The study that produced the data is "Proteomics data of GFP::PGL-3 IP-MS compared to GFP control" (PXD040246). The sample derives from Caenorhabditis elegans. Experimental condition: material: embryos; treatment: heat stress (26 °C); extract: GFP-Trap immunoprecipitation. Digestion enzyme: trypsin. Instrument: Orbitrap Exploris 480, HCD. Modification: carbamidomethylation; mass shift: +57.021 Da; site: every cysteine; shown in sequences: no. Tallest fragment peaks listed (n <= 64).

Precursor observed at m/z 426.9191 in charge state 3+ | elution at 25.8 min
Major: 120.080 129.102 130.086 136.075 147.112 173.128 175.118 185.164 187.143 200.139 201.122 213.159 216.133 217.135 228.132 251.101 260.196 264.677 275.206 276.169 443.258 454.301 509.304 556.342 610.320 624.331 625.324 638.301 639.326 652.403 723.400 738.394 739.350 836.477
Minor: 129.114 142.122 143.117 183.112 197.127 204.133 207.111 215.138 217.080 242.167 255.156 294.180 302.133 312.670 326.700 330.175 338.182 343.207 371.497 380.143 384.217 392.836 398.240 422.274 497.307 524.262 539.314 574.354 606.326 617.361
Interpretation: SKNLLVDSFKK
Assignment confidence: 99%
Could also be: n/a
Chemical formula: C58H99N15O17
Calculated monoisotopic mass: 1277.7343 Da
Precursor error: +0.9 ppm
Explained intensity: 44%
Bonds covered: 9 of 10
Order not shown by the fragments: S1-K2
Assignments: {"imm F": 120.08, "y1-H2O": 129.10, "y1-NH3": 130.09, "y1": 147.11, "b2": 216.13, "y4++": 255.16, "y2": 275.21, "int. VDS": 302.13, "y5++": 312.67, "b3": 330.18, "y3": 422.27, "b4": 443.26, "y4": 509.30, "b5-NH3": 539.31, "b5": 556.34, "y5-H2O": 606.33, "y5": 624.33, "y6": 723.40, "y7": 836.48}